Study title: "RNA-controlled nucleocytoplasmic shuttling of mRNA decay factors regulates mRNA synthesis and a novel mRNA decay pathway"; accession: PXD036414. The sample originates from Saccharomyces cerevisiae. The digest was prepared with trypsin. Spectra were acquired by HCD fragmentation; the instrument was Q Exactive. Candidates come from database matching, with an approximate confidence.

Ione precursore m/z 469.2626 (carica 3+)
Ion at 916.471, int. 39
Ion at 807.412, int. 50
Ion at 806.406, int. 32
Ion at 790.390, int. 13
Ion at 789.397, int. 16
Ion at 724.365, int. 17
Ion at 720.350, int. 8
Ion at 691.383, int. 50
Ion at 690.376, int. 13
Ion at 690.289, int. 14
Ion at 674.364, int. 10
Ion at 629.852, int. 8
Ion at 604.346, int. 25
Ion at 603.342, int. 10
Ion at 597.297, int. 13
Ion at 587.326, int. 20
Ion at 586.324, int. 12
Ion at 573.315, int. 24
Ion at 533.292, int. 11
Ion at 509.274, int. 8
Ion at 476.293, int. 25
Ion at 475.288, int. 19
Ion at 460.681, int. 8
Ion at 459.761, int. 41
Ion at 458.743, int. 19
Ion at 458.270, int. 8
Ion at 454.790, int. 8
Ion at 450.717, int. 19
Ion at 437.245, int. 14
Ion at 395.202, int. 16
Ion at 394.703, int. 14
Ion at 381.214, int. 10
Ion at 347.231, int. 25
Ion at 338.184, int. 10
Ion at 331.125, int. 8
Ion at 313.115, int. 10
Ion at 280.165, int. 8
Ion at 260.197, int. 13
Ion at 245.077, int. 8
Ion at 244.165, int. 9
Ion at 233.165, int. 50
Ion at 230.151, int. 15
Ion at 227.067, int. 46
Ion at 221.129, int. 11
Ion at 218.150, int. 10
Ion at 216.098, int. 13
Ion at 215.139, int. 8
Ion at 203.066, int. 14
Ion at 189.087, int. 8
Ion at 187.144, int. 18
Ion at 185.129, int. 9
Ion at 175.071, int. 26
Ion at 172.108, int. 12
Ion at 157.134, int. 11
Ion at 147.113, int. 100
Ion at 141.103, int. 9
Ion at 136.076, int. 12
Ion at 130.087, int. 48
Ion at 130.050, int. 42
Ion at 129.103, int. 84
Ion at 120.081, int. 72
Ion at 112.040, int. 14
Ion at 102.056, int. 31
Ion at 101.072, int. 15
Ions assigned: 147.11 -> y1, 916.47 -> y8, 458.74 -> y8(2+), 573.32 -> y10(2+), 629.85 -> y11(2+), 129.10 -> y1-H2O, 130.09 -> y1-NH3, 233.17 -> a2, 101.07 -> Imm-Q, 102.06 -> Imm-E, 120.08 -> Imm-F
Likeliest peptide: FITKPAETQDKK
How sure: probable
Mods: none | Mass error: +3.3 ppm | Backbone bonds with an ion: 4 of 11 | Protein: 5'-3' exoribonuclease 1 (XRN1, P22147) | Location: 829-840 | Organism: Saccharomyces cerevisiae | Residues the ladder does not order: T3-K4, P5-K11